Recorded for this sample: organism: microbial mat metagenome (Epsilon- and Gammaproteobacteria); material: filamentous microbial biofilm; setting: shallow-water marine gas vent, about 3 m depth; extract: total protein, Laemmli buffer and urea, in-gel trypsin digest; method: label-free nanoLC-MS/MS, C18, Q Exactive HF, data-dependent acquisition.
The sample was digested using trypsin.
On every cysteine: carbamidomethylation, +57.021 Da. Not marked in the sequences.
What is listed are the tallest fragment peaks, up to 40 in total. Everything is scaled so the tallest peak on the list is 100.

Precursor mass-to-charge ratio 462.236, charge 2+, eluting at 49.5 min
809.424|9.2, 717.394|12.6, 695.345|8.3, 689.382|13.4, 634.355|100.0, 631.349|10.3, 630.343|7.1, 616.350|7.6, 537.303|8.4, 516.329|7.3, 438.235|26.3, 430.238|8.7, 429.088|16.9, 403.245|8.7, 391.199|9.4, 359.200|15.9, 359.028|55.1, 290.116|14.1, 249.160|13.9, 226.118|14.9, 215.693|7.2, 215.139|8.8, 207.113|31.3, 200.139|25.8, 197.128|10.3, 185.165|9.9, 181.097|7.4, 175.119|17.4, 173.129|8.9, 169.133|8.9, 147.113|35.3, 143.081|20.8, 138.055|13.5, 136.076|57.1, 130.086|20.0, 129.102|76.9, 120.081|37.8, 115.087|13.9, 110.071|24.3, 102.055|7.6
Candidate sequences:
1. AAM(ox)PVGSFK | 99%
Share of listed intensity explained: 52%; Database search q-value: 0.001; Order not fixed by the main ion series: G6-F8
Labelled peaks:
809.424|9.2 "?", 717.394|12.6 "y7-CH4SO", 695.345|8.3 "?", 689.382|13.4 "?", 634.355|100.0 "y6", 631.349|10.3 "?", 630.343|7.1 "?", 616.350|7.6 "y6-H2O", 537.303|8.4 "y5", 516.329|7.3 "?", 438.235|26.3 "y4", 430.238|8.7 "prec-CH4SO 2+", 429.088|16.9 "?", 403.245|8.7 "?", 391.199|9.4 "y7 2+", 359.200|15.9 "y7-CH4SO 2+", 359.028|55.1 "?", 290.116|14.1 "b3", 249.160|13.9 "?", 226.118|14.9 "b3-CH4SO", 215.693|7.2 "?", 215.139|8.8 "?", 207.113|31.3 "?", 200.139|25.8 "?", 197.128|10.3 "?", 185.165|9.9 "?", 181.097|7.4 "?", 175.119|17.4 "?", 173.129|8.9 "?", 169.133|8.9 "?", 147.113|35.3 "y1", 143.081|20.8 "b2", 138.055|13.5 "?", 136.076|57.1 "?", 130.086|20.0 "y1-NH3", 129.102|76.9 "y1-H2O", 120.081|37.8 "imm F", 115.087|13.9 "a2", 110.071|24.3 "?", 102.055|7.6 "?"